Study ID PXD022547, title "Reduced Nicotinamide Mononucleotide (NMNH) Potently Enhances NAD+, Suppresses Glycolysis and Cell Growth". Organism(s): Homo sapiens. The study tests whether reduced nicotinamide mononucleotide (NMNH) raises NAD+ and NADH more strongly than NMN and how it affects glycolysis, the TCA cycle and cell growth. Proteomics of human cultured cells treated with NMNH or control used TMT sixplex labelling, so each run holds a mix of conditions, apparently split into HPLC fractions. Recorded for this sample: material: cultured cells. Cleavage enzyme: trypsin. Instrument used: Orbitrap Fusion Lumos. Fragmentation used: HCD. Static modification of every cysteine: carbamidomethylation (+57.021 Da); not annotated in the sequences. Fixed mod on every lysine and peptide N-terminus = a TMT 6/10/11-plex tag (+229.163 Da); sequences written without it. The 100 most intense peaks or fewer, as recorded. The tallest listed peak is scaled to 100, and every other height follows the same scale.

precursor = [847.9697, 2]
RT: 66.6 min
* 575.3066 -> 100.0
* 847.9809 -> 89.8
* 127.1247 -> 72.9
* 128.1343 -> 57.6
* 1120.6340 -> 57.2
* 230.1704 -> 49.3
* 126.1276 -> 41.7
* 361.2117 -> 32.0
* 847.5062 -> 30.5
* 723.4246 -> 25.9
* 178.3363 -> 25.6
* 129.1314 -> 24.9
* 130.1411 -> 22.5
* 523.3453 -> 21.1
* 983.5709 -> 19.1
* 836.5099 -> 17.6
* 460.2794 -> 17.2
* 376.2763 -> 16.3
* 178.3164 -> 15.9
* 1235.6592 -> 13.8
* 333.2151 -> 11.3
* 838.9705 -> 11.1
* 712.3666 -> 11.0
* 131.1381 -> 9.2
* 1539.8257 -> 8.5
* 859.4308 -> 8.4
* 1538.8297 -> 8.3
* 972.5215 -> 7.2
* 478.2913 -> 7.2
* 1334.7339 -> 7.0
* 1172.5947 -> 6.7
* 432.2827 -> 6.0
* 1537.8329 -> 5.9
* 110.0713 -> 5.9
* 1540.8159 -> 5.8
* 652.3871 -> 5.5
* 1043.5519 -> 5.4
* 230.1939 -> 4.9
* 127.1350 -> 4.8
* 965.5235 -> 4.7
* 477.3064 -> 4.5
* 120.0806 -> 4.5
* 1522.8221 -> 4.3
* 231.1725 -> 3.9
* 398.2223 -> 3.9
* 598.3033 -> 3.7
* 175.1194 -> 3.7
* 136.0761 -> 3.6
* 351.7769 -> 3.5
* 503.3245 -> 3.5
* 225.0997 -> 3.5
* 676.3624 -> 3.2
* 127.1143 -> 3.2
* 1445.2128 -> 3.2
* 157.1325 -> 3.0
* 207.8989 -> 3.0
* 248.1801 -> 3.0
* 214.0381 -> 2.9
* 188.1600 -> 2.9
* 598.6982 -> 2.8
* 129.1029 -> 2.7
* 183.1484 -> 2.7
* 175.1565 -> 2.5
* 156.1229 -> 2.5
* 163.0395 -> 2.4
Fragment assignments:
376.2763,y1 +K
523.3453,y2 +F
652.3871,y3 +E
723.4246,y4 +A
836.5099,y5 +I
983.5709,y6 +F
1120.6340,y7 +H
1235.6592,y8 +N[Deamidated]
1334.7339,y9 +V
361.2117,b1 +M
460.2794,b2 +V
575.3066,b3 +N[Deamidated]
712.3666,b4 +H
859.4308,b5 +F
972.5215,b6 +I
1043.5519,b7 +A
1172.5947,b8 +E
333.2151,a1
432.2827,a2
838.9705,parent-18^2
398.2223,int(HFI)
110.0713,imm. H
120.0806,imm. F
230.1704,cleaved tag
126.1276,reporter ion
127.1247,reporter ion
127.1350,reporter ion
128.1343,reporter ion
129.1314,reporter ion
130.1411,reporter ion
131.1381,reporter ion
231.1725,cleaved tag+i
Rank 1: MVN[Deamidated]HFIAEFK 0.99
Chemical formula: C74[13C]8H125N15[15N]2O19S | Monoisotopic mass: 1693.9267 Da | Intensity explained: 72% | Cleavages seen: 9 of 9 | Species: Homo sapiens | Observed mass: 1693.925 Da | Order taken from the database: none